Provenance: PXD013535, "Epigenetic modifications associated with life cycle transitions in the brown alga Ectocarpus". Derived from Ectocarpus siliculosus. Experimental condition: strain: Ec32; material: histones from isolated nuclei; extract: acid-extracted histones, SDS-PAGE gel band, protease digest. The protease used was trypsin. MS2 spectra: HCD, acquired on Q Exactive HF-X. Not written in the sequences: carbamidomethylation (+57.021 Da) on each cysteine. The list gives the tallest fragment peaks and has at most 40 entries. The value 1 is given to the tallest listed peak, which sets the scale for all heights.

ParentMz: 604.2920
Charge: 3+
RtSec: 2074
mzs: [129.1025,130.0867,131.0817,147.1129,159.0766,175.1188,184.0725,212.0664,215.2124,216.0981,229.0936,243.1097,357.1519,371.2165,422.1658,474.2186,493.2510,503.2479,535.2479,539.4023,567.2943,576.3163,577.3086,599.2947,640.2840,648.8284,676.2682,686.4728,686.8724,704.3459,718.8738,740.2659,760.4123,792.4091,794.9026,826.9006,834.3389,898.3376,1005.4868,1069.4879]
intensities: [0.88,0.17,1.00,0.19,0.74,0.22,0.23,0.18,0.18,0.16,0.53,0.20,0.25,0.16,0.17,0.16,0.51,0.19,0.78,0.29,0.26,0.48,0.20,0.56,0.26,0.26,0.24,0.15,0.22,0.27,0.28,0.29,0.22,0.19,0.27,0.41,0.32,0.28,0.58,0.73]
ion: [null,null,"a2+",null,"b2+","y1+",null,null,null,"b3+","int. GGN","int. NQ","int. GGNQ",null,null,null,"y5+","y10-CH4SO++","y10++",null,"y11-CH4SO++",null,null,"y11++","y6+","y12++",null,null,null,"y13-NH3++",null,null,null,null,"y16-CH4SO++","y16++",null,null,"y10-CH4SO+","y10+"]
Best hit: SAGGNQVKPGFQM(ox)GGGFR
Confidence in the match: fairly high, 90%
Precursor error: -2.1 ppm; Backbone bonds with an ion: 8 of 17; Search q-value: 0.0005; Protein match: Manganese stabilising protein (PsbO, D8LG03); Taxon: Ectocarpus siliculosus; Precursor neutral mass: 1809.854 Da; Peptide ends: one end was not made by the enzyme; Residues the ladder does not order: S1-A2, G4-Q6, P9-Q12, G14-F17